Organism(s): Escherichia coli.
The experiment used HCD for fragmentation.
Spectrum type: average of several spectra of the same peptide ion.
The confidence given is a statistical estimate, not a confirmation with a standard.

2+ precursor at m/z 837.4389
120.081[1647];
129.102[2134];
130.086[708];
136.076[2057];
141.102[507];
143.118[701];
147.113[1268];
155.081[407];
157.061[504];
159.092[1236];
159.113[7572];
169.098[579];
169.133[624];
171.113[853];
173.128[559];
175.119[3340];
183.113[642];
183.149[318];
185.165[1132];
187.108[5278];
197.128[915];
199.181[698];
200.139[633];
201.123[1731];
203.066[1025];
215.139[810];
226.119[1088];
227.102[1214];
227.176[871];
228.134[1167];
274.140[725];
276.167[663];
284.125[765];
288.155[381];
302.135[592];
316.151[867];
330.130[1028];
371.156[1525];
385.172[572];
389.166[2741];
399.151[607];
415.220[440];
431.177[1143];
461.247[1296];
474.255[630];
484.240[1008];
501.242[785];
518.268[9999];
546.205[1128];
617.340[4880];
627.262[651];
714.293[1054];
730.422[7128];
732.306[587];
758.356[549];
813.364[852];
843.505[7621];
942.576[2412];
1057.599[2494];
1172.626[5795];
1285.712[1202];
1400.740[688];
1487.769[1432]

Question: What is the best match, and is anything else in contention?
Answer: SVSDIDDVILVGGQTR
ID confidence: firm, 99%

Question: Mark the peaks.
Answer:
- y1, 175.119
- y2, 276.167
- y4, 461.247
- y5, 518.268
- y6, 617.340
- y7, 730.422
- y8, 843.505
- y9, 942.576
- y10, 1057.599
- y11, 1172.626
- y12, 1285.712
- y13, 1400.740
- y14, 1487.769
- b2, 187.108
- b3, 274.140
- b4, 389.166
- b7, 732.306
- y5-NH3, 501.242
- b2-H2O, 169.098
- b4-H2O, 371.156
- b5-H2O, 484.240
- b7-H2O, 714.293
- b8-H2O, 813.364
- a2, 159.113
- IL-CO internal, 199.181
- SD internal, 203.066
- IL internal, 227.176
- VSD-H2O internal, 284.125
- VSD internal, 302.135
- SDI internal, 316.151
- DDV internal, 330.130
- VSDI internal, 415.220
- SDID internal, 431.177

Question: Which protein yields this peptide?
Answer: Chaperone protein DnaK (dnaK, P0A6Y8), residues 330 to 345.

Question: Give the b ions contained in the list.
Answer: b2, b3, b4 and b7.

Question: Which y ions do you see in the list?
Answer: y1, y2, y4, y5, y6, y7, y8, y9, y10, y11, y12, y13 and y14.